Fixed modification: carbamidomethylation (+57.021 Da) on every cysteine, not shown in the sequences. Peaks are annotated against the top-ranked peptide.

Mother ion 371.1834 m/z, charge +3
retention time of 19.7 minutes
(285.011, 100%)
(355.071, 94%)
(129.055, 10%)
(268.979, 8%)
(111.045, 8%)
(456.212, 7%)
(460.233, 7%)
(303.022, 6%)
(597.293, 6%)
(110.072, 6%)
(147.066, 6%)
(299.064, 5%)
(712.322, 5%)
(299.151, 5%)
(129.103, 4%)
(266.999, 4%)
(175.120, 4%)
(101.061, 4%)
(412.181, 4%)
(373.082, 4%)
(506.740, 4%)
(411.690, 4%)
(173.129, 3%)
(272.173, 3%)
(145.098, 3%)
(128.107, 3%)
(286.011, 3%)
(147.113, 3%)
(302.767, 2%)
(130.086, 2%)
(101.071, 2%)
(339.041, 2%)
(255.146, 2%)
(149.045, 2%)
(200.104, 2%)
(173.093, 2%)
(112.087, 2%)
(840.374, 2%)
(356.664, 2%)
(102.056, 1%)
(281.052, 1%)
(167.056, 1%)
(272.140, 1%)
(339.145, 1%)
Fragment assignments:
- 175.12: y1
- 272.17: y2
- 460.23: y4
- 597.29: y5
- 299.15: y5++
- 712.32: y6
- 356.66: y6++
- 456.21: y8++
- 506.74: y9++
- 840.37: b8
- 255.15: y2-NH3
- 411.69: y7-H2O++
- 412.18: b8-NH3++
- 173.13: a2
- 101.07: immonium Q
- 110.07: immonium H
- 112.09: immonium R-NH3
Candidate: VTAQDHGMPR
Probability: 99%
Calculated monoisotopic mass: 1110.5240 Da; Share of listed intensity explained: 19%; Backbone bonds with an ion: 7 of 9; Precursor neutral mass: 1110.528 Da; Residues whose order the peaks leave open: A3-Q4, G7-M8

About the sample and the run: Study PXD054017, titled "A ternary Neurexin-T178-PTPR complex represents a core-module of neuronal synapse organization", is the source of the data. The study's record names Mus musculus and Rattus norvegicus. The digestion used trypsin. Frag. method: HCD.